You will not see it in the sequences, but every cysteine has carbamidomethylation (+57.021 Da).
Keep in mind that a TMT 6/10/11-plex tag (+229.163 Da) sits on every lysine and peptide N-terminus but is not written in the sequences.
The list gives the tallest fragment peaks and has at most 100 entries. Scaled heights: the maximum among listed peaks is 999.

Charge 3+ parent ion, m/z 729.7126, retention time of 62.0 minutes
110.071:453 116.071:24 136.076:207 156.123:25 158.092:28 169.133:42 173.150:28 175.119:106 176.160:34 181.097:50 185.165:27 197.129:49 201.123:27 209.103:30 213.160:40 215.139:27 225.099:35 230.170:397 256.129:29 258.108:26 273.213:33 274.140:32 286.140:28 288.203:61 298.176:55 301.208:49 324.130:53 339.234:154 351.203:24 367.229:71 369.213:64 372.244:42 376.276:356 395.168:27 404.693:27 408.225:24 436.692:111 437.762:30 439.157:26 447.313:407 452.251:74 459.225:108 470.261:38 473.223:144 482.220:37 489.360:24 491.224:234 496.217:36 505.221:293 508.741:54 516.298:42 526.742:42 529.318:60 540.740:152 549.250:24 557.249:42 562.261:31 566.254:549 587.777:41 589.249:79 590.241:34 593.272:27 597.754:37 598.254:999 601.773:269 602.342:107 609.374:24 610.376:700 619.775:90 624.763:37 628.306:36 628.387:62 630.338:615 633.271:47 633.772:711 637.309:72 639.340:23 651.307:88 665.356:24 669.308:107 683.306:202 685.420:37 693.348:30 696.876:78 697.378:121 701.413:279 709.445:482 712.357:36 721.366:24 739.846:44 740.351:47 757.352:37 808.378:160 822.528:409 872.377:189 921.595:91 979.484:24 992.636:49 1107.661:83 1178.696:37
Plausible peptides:
1. HM(ox)NEDHADAVLVYAK (0.99)
Modified residues: oxidation on M2
Calculated monoisotopic mass: 2186.1196 Da
Intensity explained: 61%
Bonds covered: 13 of 14
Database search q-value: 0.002
Taxon: Synechococcus elongatus
Fragment assignments:
598.25,b8^2
633.77,b9^2
610.38,y3
709.45,y4
110.07,imm(H)
822.53,y5
447.31,y2
230.17,intact tag
376.28,y1
505.22,b6^2
136.08,imm(Y)
683.31,b10^2
872.38,b5
808.38,b5-CH4SO
339.23,a1
540.74,b7^2
436.69,b5^2
921.60,y6
1107.66,y8
589.25,b8-H2O^2
367.23,b1
324.13,internal DHA
992.64,y7
740.35,b11^2 isotope
739.85,b11^2
213.16,internal VL
757.35,b4
624.76,b9-H2O^2
1178.70,y9
496.22,b6-H2O^2
628.31,b3
693.35,b4-CH4SO
209.10,internal HA
286.14,internal DAV
395.17,internal HADA
185.17,internal VL-CO
258.11,internal ADA
439.16,internal DHAD

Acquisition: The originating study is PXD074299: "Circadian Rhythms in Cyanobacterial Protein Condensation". Sample: Synechococcus elongatus PCC 7942 = FACHB-805. The study asks how the circadian clock controls glycogen metabolism in the cyanobacterium Synechococcus elongatus PCC 7942, focusing on rhythmic condensation of glycogen synthase GlgA. Cells collected at dawn and dusk were separated into insoluble pellet and soluble supernatant fractions, and their proteomes were compared by TMT-labelled quantitative proteomics. Proteolysis was carried out with trypsin. MS instrument: Orbitrap Fusion Lumos | fragmentation: HCD.